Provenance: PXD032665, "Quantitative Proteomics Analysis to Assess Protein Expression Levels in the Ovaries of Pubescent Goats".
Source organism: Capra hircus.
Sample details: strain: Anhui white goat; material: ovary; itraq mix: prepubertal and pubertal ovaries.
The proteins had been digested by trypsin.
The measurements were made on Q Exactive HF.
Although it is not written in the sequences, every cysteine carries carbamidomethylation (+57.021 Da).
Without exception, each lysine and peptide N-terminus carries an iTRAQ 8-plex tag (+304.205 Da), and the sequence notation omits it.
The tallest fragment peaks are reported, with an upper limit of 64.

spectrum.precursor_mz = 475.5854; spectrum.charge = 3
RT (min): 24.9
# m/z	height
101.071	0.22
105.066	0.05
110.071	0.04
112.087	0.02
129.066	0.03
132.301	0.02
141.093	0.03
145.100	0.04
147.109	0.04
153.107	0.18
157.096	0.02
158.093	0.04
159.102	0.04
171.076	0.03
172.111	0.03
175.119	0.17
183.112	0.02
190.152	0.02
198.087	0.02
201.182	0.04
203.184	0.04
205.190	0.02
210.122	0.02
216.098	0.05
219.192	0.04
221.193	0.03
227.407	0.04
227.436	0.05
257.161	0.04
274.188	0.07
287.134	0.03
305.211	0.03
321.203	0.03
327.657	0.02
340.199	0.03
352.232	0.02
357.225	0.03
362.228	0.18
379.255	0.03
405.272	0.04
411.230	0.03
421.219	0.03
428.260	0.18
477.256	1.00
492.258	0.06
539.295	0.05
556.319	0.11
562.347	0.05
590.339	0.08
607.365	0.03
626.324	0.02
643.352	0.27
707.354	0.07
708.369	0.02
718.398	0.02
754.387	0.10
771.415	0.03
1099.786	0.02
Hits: {"GDLQSQAM(+15.99)VR": "99%"}
Precursor error: -3.7 ppm
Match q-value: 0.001
Protein match: Collagen alpha-1(XIV) chain (COL14A1, A0A452FPV4)
Position in protein: 1587-1596
Order not shown by the fragments: S5-Q6
Peak identities:
- y1, 175.119
- y2, 274.188
- y3, 421.219
- y4, 492.258
- y6, 707.354
- b1, 362.228
- b2, 477.256
- b3, 590.339
- b4, 718.398
- y1-NH3, 158.093
- y2-NH3, 257.161
- y4-CH4SO, 428.260
- y5-CH4SO, 556.319
- a3, 562.347
- int QS-H2O, 198.087
- int QS, 216.098
- int SQA, 287.134
- Q immonium, 101.071
- R-NH3 immonium, 112.087
- tag ion, 305.211